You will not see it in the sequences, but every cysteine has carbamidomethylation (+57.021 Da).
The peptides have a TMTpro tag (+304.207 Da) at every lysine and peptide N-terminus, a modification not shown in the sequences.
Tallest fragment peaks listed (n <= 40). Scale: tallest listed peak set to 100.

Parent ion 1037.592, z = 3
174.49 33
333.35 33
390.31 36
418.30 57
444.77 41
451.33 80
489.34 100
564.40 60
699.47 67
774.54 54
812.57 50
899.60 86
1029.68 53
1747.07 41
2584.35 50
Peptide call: LAPLLSPPSPDGDSTLESPTGPLLK
ID confidence: 90%
Lower-ranked matches: -
PTMs: only the fixed ones; Calculated mass: 3109.7408 Da; Bond coverage: 9 of 24; From protein: Inner nuclear membrane protein Man1 (Lemd3, Q9WU40); Organism: Mus musculus; Precursor neutral mass: 3109.754 Da
Peak assignments:
174.49 33 unknown
333.35 33 unknown
390.31 36 a1
418.30 57 b1
444.77 41 unknown
451.33 80 y1
489.34 100 b2
564.40 60 y2
699.47 67 b4
774.54 54 y4
812.57 50 b5
899.60 86 b6
1029.68 53 y7
1747.07 41 unknown
2584.35 50 unknown

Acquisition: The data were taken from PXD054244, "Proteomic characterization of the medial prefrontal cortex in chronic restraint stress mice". The sample analysed here came from Mus musculus. Conditions of this sample: material: medial prefrontal cortex. Protease for the digest: trypsin. Run on Orbitrap Fusion Lumos.